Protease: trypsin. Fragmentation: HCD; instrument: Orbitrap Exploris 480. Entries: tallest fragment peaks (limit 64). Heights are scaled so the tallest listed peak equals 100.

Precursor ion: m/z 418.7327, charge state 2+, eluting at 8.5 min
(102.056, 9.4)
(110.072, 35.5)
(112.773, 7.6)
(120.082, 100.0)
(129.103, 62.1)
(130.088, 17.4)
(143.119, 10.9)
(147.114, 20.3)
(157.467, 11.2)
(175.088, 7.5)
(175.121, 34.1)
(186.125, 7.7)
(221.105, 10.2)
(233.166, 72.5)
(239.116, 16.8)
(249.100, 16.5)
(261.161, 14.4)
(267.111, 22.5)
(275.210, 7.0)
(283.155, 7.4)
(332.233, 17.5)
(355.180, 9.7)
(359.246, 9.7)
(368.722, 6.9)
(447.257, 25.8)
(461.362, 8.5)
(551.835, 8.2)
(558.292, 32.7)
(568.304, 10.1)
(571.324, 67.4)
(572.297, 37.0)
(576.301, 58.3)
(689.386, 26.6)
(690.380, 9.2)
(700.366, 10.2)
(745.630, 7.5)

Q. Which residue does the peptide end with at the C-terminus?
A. Lysine, K.

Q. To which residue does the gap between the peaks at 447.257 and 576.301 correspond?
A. The residue mass of glutamate (E) is 129.043, which matches the gap of 129.044.

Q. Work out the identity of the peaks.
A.
147.114,y1 +K
275.210,y2 +K
332.233,y3 +G
447.257,y4 +D
576.301,y5 +E
689.386,y6 +L
261.161,b2 +FL
129.103,y1-H2O
130.088,y1-NH3
558.292,y5-H2O
233.166,a2
186.125,GK internal
102.056,immonium E
120.082,immonium F

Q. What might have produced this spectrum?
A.
1) FLEDGKK (confidence 0.99)

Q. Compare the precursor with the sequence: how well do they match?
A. Calculated m/z: 418.7293; error: +8.2 ppm.